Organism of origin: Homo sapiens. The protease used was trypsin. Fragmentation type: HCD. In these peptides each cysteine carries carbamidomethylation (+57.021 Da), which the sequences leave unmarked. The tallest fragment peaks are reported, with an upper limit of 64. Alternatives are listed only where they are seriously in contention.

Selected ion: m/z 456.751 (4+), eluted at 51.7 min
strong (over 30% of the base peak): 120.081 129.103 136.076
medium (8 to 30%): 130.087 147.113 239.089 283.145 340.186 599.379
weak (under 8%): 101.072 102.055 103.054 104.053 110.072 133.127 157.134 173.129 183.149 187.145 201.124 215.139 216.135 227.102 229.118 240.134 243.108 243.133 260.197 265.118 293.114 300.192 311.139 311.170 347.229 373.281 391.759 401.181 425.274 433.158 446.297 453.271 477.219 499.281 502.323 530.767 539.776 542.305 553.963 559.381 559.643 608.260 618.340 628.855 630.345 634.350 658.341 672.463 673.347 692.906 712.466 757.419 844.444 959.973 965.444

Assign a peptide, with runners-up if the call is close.
FYEKAEESKLPEILK
How sure: very high

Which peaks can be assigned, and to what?
147.11 y1 +K, 260.20 y2 +L, 373.28 y3 +I, 187.15 y3^2, 502.32 y4 +E, 599.38 y5 +P, 300.19 y5^2, 712.47 y6 +L, 628.86 y11^2, 692.91 y12^2 +K, 757.42 y13^2 +E, 559.64 y14^3 +Y, 311.14 b2 +FY, 129.10 y1-H2O, 130.09 y1-NH3, 283.15 a2, 215.14 internal EI-CO, 216.14 internal SK, 227.10 internal PE, 243.13 internal EI, 265.12 internal YE-CO, 293.11 internal YE, 340.19 internal LPE, 453.27 internal LPEI, 102.06 imm(E), 120.08 imm(F), 136.08 imm(Y)

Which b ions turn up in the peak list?
b2.

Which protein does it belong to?
Prolyl 3-hydroxylase OGFOD1 (OGFOD1, Q8N543), residues 328 to 342.

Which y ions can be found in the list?
y1, y2, y3, y4, y5, y6, y11, y12, y13 and y14.